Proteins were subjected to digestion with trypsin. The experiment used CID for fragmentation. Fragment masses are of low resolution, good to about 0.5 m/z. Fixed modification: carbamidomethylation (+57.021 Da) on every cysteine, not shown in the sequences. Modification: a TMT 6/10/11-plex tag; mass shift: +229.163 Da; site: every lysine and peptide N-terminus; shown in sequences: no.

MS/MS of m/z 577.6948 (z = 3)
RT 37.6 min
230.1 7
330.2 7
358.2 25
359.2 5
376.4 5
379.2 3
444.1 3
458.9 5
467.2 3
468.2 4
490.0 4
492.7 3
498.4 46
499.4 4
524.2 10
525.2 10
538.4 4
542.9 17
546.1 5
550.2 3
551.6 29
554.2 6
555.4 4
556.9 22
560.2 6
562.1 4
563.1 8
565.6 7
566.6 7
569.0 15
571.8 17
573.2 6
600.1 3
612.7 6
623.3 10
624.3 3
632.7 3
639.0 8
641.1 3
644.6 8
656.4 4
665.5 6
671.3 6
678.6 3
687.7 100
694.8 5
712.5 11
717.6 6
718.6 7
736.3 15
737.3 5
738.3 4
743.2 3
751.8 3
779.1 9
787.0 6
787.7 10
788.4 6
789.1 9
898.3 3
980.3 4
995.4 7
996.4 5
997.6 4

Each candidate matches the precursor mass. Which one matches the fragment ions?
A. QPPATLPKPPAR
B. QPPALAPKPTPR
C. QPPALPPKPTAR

C
For the b and y ions, the match counts are 8 for A, 9 for B and 13 for C.

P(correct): 99%
Peak assignments: b1 (358.2) | b1 M+1 (359.2) | y4 (444.1) | y7 2+ (498.4) | a3 (524.2) | p-H2O 3+ (571.8) | b4 (623.3) | b4 M+1 (624.3) | y10 2+ (639.0) | b8 2+ (644.6) | y11 2+ (687.7) | b5 (736.3) | b5 M+1 (737.3) | b11 2+ (779.1) | y7 (995.4) | y7 M+1 (996.4)